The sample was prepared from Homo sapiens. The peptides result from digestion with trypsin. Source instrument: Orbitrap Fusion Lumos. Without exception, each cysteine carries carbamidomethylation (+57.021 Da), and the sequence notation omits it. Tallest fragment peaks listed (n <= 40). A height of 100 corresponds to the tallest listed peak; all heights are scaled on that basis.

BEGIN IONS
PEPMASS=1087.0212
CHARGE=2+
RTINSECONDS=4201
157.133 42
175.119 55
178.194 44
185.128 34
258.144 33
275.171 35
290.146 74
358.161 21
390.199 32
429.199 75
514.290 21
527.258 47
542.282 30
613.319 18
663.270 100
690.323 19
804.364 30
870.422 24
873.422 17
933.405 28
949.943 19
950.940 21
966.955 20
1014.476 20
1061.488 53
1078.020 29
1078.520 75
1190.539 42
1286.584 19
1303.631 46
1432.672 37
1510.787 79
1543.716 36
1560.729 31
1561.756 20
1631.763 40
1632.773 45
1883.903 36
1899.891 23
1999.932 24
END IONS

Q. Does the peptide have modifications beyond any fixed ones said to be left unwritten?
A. None.

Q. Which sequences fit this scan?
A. ALEDLAQELEKENYHDQK 99%

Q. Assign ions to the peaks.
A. {"429.199": "b_4+", "1078.520": "parent-NH3++", "527.258": "y_4+", "1303.631": "y_10+", "1632.773": "y_13+ M+1", "157.133": "a_2+", "1190.539": "y_9+", "1631.763": "y_13+", "1432.672": "y_11+", "1543.716": "y_12-NH3+", "275.171": "y_2+", "185.128": "b_2+", "258.144": "y_2-NH3+", "390.199": "y_3+", "1560.729": "y_12+", "804.364": "y_6+", "542.282": "b_5+", "1078.020": "parent-H2O++", "933.405": "y_7+", "870.422": "b_8+", "514.290": "a_5+", "358.161": "int. LED", "949.943": "b_16++", "690.323": "y_5+", "613.319": "b_6+"}